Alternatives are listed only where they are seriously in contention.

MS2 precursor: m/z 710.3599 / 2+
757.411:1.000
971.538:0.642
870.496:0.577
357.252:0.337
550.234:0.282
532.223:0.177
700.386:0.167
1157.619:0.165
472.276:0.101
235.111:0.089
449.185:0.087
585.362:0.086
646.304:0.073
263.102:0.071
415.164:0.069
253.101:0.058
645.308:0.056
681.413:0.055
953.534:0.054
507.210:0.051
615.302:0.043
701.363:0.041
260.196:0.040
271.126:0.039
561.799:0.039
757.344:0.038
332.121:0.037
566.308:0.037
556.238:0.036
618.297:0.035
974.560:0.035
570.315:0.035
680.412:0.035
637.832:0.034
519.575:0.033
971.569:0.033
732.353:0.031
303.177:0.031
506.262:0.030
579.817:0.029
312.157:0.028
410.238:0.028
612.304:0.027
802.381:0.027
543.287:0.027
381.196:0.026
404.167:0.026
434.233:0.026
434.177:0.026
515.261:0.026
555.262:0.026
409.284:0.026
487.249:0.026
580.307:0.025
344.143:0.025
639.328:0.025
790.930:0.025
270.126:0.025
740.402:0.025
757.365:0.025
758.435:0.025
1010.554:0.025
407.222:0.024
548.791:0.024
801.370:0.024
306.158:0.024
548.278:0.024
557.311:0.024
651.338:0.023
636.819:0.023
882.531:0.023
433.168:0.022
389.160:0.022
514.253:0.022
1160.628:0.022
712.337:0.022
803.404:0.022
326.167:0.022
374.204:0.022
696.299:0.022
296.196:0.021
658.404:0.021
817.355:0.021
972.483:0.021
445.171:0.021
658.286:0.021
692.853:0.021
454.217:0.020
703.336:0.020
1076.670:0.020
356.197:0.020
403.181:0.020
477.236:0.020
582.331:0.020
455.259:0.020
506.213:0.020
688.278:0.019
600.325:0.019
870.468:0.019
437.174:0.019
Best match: DFWTIGS[+27.9949]IDPIK, 0.90
PTMs: formylation on S7
Chemical formula: C67H98N14O20
Matched intensity: 65%
Cleavages seen: 9 of 11
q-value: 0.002
Observed mass: 1418.705 Da
Peaks accounted for: 235.11 = a2, 260.20 = y2, 263.10 = b2, 344.14 = int. S[+27.9949]ID, 357.25 = y3, 449.19 = b3, 455.26 = y4-NH3, 472.28 = y4, 532.22 = b4-H2O, 550.23 = b4, 570.32 = y10-H2O^2+, 585.36 = y5, 645.31 = b5-H2O, 700.39 = y6, 701.36 = prec-H2O^2+, 757.41 = y7, 817.36 = b7-H2O, 870.50 = y8, 953.53 = y9-H2O, 971.54 = y9, 1157.62 = y10

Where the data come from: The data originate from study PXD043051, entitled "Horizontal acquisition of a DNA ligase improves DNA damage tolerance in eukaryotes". The sample was taken from Adineta vaga. Recorded for this sample: material: whole animal soluble protein extract. The proteins had been digested by trypsin. Spectra from timsTOF Pro.